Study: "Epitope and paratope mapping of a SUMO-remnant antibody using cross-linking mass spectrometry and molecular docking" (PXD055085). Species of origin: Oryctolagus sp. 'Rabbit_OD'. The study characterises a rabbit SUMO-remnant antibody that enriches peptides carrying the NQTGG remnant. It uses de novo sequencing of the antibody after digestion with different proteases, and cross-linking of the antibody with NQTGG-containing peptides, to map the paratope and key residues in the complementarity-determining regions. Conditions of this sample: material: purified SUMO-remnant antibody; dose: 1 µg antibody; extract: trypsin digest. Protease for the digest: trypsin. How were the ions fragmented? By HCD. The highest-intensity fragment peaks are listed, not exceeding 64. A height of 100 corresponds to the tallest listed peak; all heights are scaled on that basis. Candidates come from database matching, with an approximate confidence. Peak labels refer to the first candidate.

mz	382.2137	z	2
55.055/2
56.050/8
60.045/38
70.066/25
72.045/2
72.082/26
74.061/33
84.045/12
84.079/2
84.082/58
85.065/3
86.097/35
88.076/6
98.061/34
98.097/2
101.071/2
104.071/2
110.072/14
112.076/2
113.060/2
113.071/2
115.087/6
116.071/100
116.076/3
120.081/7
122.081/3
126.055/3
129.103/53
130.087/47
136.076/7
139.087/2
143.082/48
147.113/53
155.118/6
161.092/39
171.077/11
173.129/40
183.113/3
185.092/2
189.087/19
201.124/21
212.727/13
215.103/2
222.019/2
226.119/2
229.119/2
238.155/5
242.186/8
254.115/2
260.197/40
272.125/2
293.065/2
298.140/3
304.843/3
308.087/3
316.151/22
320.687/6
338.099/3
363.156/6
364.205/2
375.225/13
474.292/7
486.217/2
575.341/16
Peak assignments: 60.045 (a1); 72.082 (imm. V); 74.061 (imm. T); 84.082 (imm. K-NH3); 86.097 (imm. L/I); 129.103 (y1-H2O); 130.087 (y1-NH3); 147.113 (y1); 161.092 (a2); 171.077 (b2-H2O); 189.087 (b2); 242.186 (y2-H2O); 260.197 (y2); 272.125 (b3-H2O); 298.140 (int TVD-H2O); 316.151 (int TVD); 375.225 (y3); 474.292 (y4); 486.217 (b5-H2O); 575.341 (y5)
Peptide call: STTVDLK
Confidence in the match: near certain, 99%
Formula: C32H58N8O13
Theoretical neutral mass: 762.4123 Da
Precursor error: +0.7 ppm
Backbone bonds with an ion: 5 of 6
Precursor neutral mass: 762.413 Da